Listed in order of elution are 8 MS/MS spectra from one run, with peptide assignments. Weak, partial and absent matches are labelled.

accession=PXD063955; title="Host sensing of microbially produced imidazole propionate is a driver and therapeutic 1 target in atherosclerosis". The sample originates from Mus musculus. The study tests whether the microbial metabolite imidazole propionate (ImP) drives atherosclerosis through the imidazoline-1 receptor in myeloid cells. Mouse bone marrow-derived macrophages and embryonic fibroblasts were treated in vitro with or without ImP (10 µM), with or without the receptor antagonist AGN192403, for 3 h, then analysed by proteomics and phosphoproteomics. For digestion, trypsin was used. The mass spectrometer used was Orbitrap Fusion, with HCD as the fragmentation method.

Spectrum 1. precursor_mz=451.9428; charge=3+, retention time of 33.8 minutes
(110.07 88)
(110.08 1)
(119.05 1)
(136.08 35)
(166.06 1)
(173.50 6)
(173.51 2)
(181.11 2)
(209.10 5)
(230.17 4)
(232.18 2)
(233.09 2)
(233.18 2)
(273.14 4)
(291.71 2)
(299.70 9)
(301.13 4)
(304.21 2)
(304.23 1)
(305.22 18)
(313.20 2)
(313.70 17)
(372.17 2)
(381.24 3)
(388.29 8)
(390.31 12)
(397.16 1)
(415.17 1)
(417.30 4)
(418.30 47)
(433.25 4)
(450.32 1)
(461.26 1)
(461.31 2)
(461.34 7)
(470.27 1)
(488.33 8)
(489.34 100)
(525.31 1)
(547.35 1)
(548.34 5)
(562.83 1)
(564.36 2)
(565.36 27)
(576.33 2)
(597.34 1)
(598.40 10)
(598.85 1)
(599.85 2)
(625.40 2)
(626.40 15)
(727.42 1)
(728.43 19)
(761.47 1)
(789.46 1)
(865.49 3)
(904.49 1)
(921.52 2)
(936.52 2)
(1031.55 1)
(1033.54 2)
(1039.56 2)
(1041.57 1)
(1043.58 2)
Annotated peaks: no ion series assigned
Possible sequences: none found

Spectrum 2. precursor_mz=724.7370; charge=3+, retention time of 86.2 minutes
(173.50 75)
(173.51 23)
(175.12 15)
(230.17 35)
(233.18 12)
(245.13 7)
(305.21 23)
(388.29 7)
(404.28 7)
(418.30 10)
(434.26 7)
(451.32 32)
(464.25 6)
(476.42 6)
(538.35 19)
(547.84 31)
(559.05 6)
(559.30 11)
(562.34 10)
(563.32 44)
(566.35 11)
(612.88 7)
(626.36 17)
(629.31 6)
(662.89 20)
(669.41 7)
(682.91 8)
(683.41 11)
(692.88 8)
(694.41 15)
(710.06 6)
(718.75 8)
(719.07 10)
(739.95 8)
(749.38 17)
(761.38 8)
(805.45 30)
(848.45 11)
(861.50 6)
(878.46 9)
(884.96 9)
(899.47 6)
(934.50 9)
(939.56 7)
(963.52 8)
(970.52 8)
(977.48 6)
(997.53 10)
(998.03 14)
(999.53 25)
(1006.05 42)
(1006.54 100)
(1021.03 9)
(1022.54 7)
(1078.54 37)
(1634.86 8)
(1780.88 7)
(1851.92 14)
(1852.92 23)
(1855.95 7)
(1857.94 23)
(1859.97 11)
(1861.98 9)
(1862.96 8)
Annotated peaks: {"175.12": "y1", "464.25": "y4", "563.32": "y5", "749.38": "y7", "848.45": "y8", "1078.54": "y10", "418.30": "b1", "547.84": "b4++", "662.89": "b6++", "805.45": "b9++", "245.13": "y2-NH3", "305.21": "whole tag"}
Possible sequences: {"[TMTpro]-LK[TMTpro]EDTQ[Deamidated]VADVTTSR": "almost certain, 99%"}

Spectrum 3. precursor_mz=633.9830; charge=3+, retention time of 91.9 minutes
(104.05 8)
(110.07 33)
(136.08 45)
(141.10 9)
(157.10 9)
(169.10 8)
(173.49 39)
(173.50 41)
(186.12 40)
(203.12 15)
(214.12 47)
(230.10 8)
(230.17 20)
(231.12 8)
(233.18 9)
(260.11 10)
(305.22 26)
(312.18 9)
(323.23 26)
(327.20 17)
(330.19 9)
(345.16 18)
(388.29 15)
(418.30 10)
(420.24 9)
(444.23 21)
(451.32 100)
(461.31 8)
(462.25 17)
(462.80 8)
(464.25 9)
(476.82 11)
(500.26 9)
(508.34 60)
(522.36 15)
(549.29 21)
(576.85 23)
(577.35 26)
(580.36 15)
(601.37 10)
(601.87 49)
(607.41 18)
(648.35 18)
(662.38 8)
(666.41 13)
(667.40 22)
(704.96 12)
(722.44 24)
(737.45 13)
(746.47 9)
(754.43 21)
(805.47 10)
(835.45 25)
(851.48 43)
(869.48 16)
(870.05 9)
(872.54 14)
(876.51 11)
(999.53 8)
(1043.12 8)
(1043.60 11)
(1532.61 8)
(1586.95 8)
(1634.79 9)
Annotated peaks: {"451.32": "y1", "580.36": "y2", "667.40": "y3", "754.43": "y4", "851.48": "y5", "214.12": "b2", "345.16": "b3", "444.23": "b4", "186.12": "a2", "330.19": "internal VMV", "104.05": "M immonium", "305.22": "whole tag"}
Possible sequences: {"NVMVVSC[Carbamidomethyl]VC[Carbamidomethyl]PSSEK[TMTpro]": "almost certain, 99%"}

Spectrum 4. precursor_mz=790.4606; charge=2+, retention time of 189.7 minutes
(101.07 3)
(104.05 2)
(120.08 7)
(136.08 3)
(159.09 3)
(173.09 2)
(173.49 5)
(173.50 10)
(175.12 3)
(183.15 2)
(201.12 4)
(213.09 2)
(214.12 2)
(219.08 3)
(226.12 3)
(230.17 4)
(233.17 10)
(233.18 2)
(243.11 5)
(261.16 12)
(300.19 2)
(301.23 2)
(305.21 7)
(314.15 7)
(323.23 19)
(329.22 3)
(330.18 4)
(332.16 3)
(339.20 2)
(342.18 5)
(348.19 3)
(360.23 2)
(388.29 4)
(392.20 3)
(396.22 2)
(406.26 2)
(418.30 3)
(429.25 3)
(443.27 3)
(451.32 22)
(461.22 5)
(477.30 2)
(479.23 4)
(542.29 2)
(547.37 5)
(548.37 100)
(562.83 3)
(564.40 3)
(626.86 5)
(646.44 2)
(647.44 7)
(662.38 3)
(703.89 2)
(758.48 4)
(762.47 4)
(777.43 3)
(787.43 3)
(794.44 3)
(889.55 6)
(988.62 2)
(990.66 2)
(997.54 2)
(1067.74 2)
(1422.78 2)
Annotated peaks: {"451.32": "y1", "548.37": "y2", "647.44": "y3", "889.55": "y5", "988.62": "y6", "261.16": "b2", "392.20": "b3", "479.23": "b4", "758.48": "y4-NH3", "461.22": "b4-H2O", "233.17": "a2", "201.12": "internal SL", "214.12": "internal VN", "219.08": "internal MS", "243.11": "internal NQ", "300.19": "internal SLV", "314.15": "internal LMS-H2O", "332.16": "internal LMS", "342.18": "internal VNQ", "101.07": "Q immonium", "104.05": "M immonium", "120.08": "F immonium", "305.21": "whole tag"}
Possible sequences: {"FLMSLVNQVPK[TMTpro]": "almost certain, 99%"}

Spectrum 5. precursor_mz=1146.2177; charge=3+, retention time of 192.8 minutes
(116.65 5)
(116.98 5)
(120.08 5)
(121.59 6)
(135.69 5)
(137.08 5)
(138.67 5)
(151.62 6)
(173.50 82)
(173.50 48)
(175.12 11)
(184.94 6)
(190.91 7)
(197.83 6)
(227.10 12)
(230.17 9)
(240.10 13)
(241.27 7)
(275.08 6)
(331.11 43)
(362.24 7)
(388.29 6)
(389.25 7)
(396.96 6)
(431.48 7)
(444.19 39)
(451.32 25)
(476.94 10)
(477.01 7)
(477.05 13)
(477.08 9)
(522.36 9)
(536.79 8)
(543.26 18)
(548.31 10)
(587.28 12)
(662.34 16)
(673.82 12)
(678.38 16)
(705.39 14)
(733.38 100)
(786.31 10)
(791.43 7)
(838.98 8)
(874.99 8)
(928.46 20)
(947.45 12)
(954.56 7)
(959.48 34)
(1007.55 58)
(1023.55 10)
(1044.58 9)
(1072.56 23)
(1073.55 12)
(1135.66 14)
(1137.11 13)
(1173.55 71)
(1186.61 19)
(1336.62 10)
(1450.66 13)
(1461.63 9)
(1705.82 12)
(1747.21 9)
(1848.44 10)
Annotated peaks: {"175.12": "y1", "389.25": "y3", "947.45": "y8", "1173.55": "y10", "587.28": "y10++", "1336.62": "y11", "1450.66": "y12", "1705.82": "y15", "362.24": "b1", "548.31": "b3", "662.34": "b5", "733.38": "b6", "959.48": "b8", "1072.56": "b9", "1186.61": "b10", "705.39": "a6"}
Possible sequences: {"[TMTpro]-GGEGGAPEINC[Carbamidomethyl]N[Deamidated]GVIGVVNYPENSNNETLR selected as M+1": "highly likely, 85%", "none of these": "less likely, 15%"}

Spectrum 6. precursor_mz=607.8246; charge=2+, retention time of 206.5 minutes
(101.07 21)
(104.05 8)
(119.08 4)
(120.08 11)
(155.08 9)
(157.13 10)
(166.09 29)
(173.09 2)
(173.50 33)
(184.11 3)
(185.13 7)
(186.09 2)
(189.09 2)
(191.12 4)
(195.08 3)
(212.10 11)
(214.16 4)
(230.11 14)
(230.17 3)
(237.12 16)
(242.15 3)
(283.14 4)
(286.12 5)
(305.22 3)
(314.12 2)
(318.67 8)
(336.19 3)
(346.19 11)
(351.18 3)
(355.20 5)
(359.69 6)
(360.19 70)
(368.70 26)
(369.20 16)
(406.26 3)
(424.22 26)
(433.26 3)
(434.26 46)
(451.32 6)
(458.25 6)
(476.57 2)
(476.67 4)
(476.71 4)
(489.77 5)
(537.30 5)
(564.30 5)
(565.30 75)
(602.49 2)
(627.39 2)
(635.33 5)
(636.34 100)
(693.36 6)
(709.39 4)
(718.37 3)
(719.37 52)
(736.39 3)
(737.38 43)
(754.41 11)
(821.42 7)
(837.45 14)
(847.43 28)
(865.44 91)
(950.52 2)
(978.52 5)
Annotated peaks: {"166.09": "y1", "237.12": "y2", "434.26": "b1", "565.30": "b2", "636.34": "b3", "737.38": "b4", "865.44": "b5", "978.52": "b6", "719.37": "b4-H2O", "847.43": "b5-H2O", "406.26": "a1", "537.30": "a2", "709.39": "a4", "837.45": "a5", "155.08": "internal AT-H2O", "157.13": "internal LA-CO", "173.09": "internal AT", "185.13": "internal LA", "212.10": "internal TQ-H2O", "214.16": "internal QL-CO", "230.11": "internal TQ", "242.15": "internal QL", "101.07": "Q immonium", "104.05": "M immonium", "120.08": "F immonium", "305.22": "whole tag"}
Possible sequences: {"[TMTpro]-EMATQLAF": "almost certain, 99%"}

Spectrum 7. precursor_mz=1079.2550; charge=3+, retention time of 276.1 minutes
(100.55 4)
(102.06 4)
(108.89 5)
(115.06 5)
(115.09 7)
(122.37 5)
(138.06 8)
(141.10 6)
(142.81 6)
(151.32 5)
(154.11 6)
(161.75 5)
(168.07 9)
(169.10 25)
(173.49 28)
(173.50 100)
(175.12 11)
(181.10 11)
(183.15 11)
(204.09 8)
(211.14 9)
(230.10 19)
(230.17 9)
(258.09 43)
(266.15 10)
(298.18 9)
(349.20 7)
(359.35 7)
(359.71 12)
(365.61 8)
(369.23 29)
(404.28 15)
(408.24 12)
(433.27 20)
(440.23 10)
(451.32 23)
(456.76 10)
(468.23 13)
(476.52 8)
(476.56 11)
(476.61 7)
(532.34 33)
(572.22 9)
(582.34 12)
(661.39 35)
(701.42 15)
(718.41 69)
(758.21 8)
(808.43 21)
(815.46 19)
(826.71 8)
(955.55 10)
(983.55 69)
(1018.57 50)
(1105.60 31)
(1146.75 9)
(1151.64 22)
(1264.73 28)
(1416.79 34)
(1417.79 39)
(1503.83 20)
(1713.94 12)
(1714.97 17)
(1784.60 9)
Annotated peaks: {"175.12": "y1", "369.23": "y3", "582.34": "y6", "808.43": "y8", "1018.57": "y10", "1105.60": "y11", "1416.79": "y14", "1503.83": "y15", "433.27": "b2", "532.34": "b3", "661.39": "b4", "718.41": "b5", "815.46": "b6", "983.55": "b8", "1151.64": "b10", "1264.73": "b11", "955.55": "a8", "141.10": "internal PA-CO", "169.10": "internal PA", "183.15": "internal LP-CO", "211.14": "internal LP", "230.10": "internal PC[Carbamidomethyl]-CO", "258.09": "internal PC[Carbamidomethyl]", "266.15": "internal PPA", "298.18": "internal PIS", "468.23": "internal LPC[Carbamidomethyl]P", "102.06": "E immonium", "1417.79": "y14 isotope"}
Possible sequences: {"[TMTpro]-GAVEGPPAPALPC[Carbamidomethyl]PISPTLSPLPEAAAPPR selected as M+1": "almost certain, 99%"}

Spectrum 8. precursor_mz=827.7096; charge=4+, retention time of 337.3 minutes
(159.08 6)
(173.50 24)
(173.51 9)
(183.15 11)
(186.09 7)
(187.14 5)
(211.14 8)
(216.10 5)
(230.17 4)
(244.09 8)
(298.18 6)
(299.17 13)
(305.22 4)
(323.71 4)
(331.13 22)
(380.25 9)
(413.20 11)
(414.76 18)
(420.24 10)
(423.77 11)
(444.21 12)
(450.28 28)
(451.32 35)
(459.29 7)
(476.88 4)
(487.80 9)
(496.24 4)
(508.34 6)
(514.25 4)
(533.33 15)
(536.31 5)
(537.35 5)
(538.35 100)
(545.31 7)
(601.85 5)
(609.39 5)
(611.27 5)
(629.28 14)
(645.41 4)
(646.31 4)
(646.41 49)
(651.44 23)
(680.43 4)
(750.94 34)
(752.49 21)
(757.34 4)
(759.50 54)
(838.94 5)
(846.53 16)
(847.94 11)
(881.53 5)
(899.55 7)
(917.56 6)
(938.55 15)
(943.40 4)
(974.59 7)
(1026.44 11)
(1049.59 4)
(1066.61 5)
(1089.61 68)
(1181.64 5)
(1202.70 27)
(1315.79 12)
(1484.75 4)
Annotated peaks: {"451.32": "y1", "533.33": "b2", "646.41": "b3", "759.50": "b4", "846.53": "b5", "305.22": "whole tag"}
Possible sequences: {"[TMTpro]-LDIISEDISELQK[TMTpro]N[Deamidated]QTTTM[Oxidation]AK[TMTpro]": "about even, 40%", "[TMTpro]-LDIISEDISELQK[TMTpro]NQTTTM[Oxidation]AK[TMTpro] selected as M+1": "less likely, 20%", "[TMTpro]-LDIISEDISELQK[TMTpro]NQ[Deamidated]TTTM[Oxidation]AK[TMTpro]": "less likely, 10%", "[TMTpro]-LDIISEDISELQ[Deamidated]K[TMTpro]NQTTTM[Oxidation]AK[TMTpro]": "less likely, 10%", "none of these": "less likely, 20%"}
Deamidation and a 13C precursor both add about 1 Da.